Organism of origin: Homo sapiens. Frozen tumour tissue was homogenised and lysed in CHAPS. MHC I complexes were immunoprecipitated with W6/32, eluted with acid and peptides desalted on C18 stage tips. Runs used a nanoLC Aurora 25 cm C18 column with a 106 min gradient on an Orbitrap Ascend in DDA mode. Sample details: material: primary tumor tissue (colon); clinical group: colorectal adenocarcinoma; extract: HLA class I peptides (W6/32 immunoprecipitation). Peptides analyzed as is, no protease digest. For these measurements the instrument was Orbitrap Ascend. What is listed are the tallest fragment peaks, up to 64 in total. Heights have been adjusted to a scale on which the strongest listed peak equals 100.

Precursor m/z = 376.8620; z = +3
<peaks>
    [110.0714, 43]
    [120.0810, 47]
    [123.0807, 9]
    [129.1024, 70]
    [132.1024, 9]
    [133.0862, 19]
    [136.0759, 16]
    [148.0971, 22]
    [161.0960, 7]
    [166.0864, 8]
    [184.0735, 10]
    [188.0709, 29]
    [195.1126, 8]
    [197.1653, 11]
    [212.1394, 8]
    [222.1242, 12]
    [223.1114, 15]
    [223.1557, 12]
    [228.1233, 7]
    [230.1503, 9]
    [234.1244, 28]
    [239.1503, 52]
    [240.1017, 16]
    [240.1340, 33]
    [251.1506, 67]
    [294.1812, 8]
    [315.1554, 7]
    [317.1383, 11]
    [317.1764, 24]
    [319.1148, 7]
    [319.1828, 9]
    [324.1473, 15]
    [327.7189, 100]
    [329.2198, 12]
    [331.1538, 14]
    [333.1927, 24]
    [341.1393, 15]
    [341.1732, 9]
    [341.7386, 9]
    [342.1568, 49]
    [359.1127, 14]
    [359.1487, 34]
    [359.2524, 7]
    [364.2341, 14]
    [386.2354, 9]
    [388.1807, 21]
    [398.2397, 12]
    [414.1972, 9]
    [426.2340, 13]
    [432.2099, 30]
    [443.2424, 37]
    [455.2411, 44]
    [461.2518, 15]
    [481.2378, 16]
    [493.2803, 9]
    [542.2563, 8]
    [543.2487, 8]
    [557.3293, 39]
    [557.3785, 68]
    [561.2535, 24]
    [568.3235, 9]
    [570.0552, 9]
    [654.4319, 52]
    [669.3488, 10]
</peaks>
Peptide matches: {"KTSDELLHW": 0.99}
PTMs: none | Chemical formula: C51H77N13O16 | Precursor error: +2.7 ppm | Source protein: Probable ATP-dependent RNA helicase DDX60-like (DDX60L, Q5H9U9) | Residues: 479-487 | Species: Homo sapiens | Precursor neutral mass: 1127.564 Da | Residues whose order the peaks leave open: K1-T2, S3-D4, H8-W9
Peak identities:
<peaks>
    [110.0714, 43] "imm(H)"
    [120.0810, 47] "none"
    [123.0807, 9] "none"
    [129.1024, 70] "none"
    [132.1024, 9] "none"
    [133.0862, 19] "none"
    [136.0759, 16] "none"
    [148.0971, 22] "none"
    [161.0960, 7] "none"
    [166.0864, 8] "none"
    [184.0735, 10] "none"
    [188.0709, 29] "none"
    [195.1126, 8] "none"
    [197.1653, 11] "none"
    [212.1394, 8] "b2-H2O"
    [222.1242, 12] "none"
    [223.1114, 15] "none"
    [223.1557, 12] "none"
    [228.1233, 7] "y3²⁺"
    [230.1503, 9] "b2"
    [234.1244, 28] "none"
    [239.1503, 52] "none"
    [240.1017, 16] "none"
    [240.1340, 33] "none"
    [251.1506, 67] "none"
    [294.1812, 8] "none"
    [315.1554, 7] "none"
    [317.1383, 11] "none"
    [317.1764, 24] "none"
    [319.1148, 7] "none"
    [319.1828, 9] "none"
    [324.1473, 15] "y2-H2O"
    [327.7189, 100] "none"
    [329.2198, 12] "none"
    [331.1538, 14] "none"
    [333.1927, 24] "none"
    [341.1393, 15] "none"
    [341.1732, 9] "none"
    [341.7386, 9] "none"
    [342.1568, 49] "y2"
    [359.1127, 14] "none"
    [359.1487, 34] "none"
    [359.2524, 7] "none"
    [364.2341, 14] "none"
    [386.2354, 9] "none"
    [388.1807, 21] "none"
    [398.2397, 12] "none"
    [414.1972, 9] "b4-H2O"
    [426.2340, 13] "none"
    [432.2099, 30] "b4"
    [443.2424, 37] "none"
    [455.2411, 44] "y3"
    [461.2518, 15] "none"
    [481.2378, 16] "none"
    [493.2803, 9] "none"
    [542.2563, 8] "none"
    [543.2487, 8] "none"
    [557.3293, 39] "none"
    [557.3785, 68] "none"
    [561.2535, 24] "b5"
    [568.3235, 9] "y4"
    [570.0552, 9] "none"
    [654.4319, 52] "none"
    [669.3488, 10] "none"
</peaks>